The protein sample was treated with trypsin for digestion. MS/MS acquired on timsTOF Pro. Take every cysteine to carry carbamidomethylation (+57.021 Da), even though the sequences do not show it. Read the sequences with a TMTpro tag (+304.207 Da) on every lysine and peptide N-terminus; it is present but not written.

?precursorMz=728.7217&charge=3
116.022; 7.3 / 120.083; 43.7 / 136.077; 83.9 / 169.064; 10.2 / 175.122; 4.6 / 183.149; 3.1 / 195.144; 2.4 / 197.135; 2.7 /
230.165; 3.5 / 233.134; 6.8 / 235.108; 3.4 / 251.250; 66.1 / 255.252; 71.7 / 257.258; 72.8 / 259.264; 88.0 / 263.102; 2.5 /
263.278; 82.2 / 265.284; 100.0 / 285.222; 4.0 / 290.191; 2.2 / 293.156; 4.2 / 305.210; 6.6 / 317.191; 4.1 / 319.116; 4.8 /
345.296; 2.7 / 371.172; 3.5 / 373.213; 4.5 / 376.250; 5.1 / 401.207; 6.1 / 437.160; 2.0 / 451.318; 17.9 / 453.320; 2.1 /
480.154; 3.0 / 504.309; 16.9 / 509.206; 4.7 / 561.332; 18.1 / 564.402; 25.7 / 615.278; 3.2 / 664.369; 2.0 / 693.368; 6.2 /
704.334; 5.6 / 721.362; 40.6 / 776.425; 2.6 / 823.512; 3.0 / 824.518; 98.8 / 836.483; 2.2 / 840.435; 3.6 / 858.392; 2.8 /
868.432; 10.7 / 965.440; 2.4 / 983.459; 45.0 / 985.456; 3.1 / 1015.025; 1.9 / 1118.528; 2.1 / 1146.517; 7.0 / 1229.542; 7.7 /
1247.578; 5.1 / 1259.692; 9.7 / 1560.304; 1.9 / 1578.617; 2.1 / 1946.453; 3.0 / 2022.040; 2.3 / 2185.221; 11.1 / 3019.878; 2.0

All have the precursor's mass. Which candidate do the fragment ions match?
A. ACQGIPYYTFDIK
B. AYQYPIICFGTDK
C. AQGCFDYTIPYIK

Selected: C, AQGCFDYTIPYIK. Counting the matched b and y ions gives 4 for A, 2 for B and 11 for C.

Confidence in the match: very strong, 99%
Ion assignments:
F immonium: 120.083
Y immonium: 136.077
internal FD-CO: 235.108
internal FD: 263.102
b1+: 376.250
y1+: 451.318
internal GCFD: 480.154
b2+: 504.309
b3+: 561.332
y2+: 564.402
a4+: 693.368
b4-NH3+: 704.334
b4+: 721.362
y4+: 824.518
a5+: 840.435
b5+: 868.432
b6-H2O+: 965.440
b6+: 983.459
a7+: 1118.528
b7+: 1146.517
b8-H2O+: 1229.542
b8+: 1247.578